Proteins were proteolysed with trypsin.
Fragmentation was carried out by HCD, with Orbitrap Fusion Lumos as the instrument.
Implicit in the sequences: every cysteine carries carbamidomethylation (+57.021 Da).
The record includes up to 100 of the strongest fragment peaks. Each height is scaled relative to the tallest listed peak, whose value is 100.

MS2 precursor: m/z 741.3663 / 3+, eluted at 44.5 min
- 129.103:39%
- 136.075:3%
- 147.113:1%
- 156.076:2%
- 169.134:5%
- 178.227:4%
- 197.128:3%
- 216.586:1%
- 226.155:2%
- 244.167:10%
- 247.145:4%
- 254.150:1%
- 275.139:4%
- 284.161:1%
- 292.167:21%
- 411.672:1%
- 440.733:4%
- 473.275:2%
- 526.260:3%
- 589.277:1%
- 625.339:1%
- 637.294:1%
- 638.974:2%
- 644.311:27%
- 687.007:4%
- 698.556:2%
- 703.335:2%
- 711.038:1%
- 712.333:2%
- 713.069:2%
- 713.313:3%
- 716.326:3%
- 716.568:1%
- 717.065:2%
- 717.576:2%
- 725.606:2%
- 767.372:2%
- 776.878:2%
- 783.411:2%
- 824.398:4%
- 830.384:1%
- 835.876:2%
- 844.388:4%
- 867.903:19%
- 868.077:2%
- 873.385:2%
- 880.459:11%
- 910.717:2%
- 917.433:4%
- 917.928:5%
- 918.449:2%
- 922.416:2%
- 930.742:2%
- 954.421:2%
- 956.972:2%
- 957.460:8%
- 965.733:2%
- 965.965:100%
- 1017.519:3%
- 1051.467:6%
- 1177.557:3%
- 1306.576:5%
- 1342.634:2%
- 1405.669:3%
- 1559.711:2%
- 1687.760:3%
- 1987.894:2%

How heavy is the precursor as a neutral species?
A neutral mass of 2221.077 Da follows from (m/z − 1.00728) × 3.

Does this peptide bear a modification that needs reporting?
No, none to report.

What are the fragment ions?
y1 +K 147.11; y2 +P 244.17; y4 +TQ 473.28; y6 +YF 783.41; y7 +P 880.46; y7^2 440.73; y8 +H 1017.52; y9 +C 1177.56; y9^2 589.28; y10 +E 1306.58; y11 +V 1405.67; y11^2 703.34; y12^2 +Q 767.37; y13^2 +N 824.40; y14^2 +S 867.90; y15^2 +V 917.43; y16^2 +P 965.97; y16^3 644.31; y17^3 +K 687.01; b2 +YK 292.17; b11 1342.63; y1-H2O 129.10; y2-H2O 226.16; y16-H2O^2 956.97; y16-NH3^2 957.46; b2-NH3 275.14; PV-CO internal 169.13; PV internal 197.13; PVS internal 284.16; Imm-Y 136.08; y15^2+i 917.93

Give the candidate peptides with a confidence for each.
YKPVSNQVECHPYFTQPK, probability 99%